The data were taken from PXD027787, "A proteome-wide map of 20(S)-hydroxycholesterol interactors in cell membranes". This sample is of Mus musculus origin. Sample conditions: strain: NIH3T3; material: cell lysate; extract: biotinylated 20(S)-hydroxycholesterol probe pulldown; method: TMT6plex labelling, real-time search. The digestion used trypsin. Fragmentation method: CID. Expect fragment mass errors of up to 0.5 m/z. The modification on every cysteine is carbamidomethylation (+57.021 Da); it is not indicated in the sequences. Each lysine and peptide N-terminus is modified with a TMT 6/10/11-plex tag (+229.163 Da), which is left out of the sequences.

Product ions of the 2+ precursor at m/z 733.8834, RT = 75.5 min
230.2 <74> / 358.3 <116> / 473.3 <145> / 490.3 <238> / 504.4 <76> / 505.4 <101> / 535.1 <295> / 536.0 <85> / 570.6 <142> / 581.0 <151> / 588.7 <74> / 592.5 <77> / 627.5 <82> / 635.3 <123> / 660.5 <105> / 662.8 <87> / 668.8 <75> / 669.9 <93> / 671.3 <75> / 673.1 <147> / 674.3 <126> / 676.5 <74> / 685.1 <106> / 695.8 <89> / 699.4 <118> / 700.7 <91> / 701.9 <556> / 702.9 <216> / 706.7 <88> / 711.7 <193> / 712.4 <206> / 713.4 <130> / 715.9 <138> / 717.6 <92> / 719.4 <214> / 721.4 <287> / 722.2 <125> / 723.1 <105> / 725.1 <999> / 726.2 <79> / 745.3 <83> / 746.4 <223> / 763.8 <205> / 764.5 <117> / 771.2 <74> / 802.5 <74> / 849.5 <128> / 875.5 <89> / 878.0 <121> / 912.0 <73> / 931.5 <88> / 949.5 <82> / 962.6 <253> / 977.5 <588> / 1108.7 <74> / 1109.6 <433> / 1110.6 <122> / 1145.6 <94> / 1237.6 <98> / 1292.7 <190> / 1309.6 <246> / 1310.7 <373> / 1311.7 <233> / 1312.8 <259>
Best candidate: QFSEQQPAFR
Estimated confidence: 0.99
Also possible: n/a
Modified residues: only the fixed ones
Precursor mass error: +0.4 ppm
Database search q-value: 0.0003
Source protein: Volume-regulated anion channel subunit LRRC8C (Lrrc8c, Q8R502)
Position in protein: 9-18
Protein's organism: Mus musculus
Measured neutral mass: 1465.752 Da
Order not shown by the fragments: P7-A8
Peak labels: 725.1 -> precursor-H2O++, 977.5 -> b6, 1109.6 -> y9, 721.4 -> b4, 962.6 -> y8, 490.3 -> y4, 746.4 -> y6, 1292.7 -> b9, 473.3 -> y4-NH3, 849.5 -> b5, 1110.6 -> y9 isotope, 358.3 -> b1, 505.4 -> b2, 1145.6 -> b8, 875.5 -> y7, 949.5 -> a6, 592.5 -> b3